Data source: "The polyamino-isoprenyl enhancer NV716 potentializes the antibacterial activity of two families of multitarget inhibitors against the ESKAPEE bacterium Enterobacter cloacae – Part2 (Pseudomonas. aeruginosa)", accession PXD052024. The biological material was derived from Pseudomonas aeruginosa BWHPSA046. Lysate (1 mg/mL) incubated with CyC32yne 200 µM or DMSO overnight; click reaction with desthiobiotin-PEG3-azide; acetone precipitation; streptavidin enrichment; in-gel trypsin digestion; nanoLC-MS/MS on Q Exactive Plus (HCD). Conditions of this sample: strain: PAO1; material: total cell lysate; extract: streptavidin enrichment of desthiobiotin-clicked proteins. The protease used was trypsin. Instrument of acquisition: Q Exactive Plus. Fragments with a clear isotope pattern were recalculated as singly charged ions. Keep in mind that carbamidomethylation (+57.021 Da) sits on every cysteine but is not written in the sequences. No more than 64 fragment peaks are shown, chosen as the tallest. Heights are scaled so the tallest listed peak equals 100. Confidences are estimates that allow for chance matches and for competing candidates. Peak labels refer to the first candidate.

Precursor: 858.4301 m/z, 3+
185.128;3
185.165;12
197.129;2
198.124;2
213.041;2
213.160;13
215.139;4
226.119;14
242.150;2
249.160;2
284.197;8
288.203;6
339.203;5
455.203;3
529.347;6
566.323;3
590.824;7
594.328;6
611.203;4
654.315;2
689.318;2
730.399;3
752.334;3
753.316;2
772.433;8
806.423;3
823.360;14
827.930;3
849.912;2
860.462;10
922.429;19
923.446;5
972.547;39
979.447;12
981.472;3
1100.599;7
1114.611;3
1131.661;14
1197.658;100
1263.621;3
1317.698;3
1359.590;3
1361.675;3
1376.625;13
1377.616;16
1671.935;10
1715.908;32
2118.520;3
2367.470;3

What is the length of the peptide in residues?
The peptide is 23 residues long.

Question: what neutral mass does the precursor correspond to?
Neutral mass = 3 × (m/z − 1.00728) = 2572.268 Da.

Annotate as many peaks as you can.
y2 +LR 288.203; y4 +QL 529.347; y6 +NE 772.433; y8 +LS 972.547; y9 +Q 1100.599; y10 +P 1197.658; b2 +VL 213.160; b8 823.360; b9 +V 922.429; b10 +G 979.447; b13 +PWN 1376.625; y10-NH3^2 590.824; b13-NH3 1359.590; a2 185.165; int(PQ-CO) 198.124; int(PQ) 226.119; int(QL) 242.150; int(PQL) 339.203; int(GPWN) 455.203

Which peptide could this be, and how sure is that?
{"VLDDDGHAVGPWNPQLSNEQLLR": "99%"}

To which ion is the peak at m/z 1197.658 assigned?
The m/z 1197.658 peak is y10, meaning the last 10 residues (PQLSNEQLLR), charge 1+.

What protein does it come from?
2-oxoisovalerate dehydrogenase subunit alpha (bkdA1, Q9I1M2), residues 57 to 79.

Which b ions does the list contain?
b2, b8, b9, b10 and b13.

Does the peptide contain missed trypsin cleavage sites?
None present.